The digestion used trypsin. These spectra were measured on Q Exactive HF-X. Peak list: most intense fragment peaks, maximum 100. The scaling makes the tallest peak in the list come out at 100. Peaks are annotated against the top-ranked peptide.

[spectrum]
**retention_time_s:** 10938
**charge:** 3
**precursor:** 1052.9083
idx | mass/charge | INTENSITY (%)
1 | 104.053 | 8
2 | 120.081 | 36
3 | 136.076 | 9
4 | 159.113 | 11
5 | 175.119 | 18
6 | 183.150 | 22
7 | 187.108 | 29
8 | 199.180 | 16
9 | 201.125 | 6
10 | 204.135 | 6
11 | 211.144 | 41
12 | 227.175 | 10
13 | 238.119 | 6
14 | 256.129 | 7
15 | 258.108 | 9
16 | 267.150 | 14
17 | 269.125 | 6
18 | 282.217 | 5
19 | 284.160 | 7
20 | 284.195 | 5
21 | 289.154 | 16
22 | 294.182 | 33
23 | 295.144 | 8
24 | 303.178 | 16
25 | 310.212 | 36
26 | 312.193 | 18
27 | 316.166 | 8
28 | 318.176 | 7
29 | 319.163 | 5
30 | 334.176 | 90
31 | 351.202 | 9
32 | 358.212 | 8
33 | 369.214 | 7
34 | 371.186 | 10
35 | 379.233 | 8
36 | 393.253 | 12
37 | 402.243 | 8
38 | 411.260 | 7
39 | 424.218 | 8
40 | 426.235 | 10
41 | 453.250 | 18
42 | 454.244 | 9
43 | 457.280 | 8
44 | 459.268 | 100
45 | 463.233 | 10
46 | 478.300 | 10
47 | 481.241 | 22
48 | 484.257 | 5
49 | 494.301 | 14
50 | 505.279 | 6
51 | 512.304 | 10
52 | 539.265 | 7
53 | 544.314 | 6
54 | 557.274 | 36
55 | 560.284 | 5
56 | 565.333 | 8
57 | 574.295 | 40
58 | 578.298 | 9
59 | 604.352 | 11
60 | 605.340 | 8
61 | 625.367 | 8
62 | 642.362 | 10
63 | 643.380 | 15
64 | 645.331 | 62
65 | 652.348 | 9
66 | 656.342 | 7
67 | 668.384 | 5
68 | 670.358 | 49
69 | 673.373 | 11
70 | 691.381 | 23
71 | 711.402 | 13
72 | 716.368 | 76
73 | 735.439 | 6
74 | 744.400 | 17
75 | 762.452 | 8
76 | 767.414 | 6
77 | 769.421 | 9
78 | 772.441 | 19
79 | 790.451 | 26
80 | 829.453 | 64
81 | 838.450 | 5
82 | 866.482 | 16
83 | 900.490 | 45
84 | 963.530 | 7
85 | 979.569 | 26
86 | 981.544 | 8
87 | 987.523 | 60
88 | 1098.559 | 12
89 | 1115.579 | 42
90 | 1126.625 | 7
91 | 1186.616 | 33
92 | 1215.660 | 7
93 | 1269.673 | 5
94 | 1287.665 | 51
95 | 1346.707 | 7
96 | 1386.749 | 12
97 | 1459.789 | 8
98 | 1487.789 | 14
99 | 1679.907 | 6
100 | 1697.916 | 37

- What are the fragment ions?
  immonium M at 104.053; immonium F at 120.081; a_2 at 159.113; y_1 at 175.119; PI-CO internal at 183.150; b_2 at 187.108; SL internal at 201.125; PI internal at 211.144; PAS-H2O internal at 238.119; PAS internal at 256.129; AAD internal at 258.108; FF-CO internal at 267.150; PLT-H2O internal at 294.182; FF internal at 295.144; y_2 at 303.178; PIV internal at 310.212; PLT internal at 312.193; b_3-H2O at 316.166; b_3 at 334.176; FPI internal at 358.212; PASL internal at 369.214; y_3 at 402.243; PLTV internal at 411.260; PASLG internal at 426.235; a_4 at 453.250; FPIV internal at 457.280; y_4 at 459.268; b_4-H2O at 463.233; PIVPA internal at 478.300; b_4 at 481.241; FFPI internal at 505.279; PLTVT internal at 512.304; PASLGM internal at 557.274; b_5-H2O at 560.284; PIVPAS internal at 565.333; y_5 at 574.295; b_5 at 578.298; y_6 at 645.331; b_6-H2O at 673.373; b_6 at 691.381; y_7 at 716.368; y_15++ at 744.400; a_7 at 762.452; b_7-H2O at 772.441; b_7 at 790.451; y_8 at 829.453; y_9 at 900.490; y_10 at 987.523; y_11-NH3 at 1098.559; y_11 at 1115.579; y_12 at 1186.616; y_13 at 1287.665; b_13 at 1346.707; y_15 at 1487.789; y_17-H2O at 1679.907; y_17 at 1697.916

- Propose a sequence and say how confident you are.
  SVFFPIVPASLGMIPLTVTAQSALAADGVQR - 99%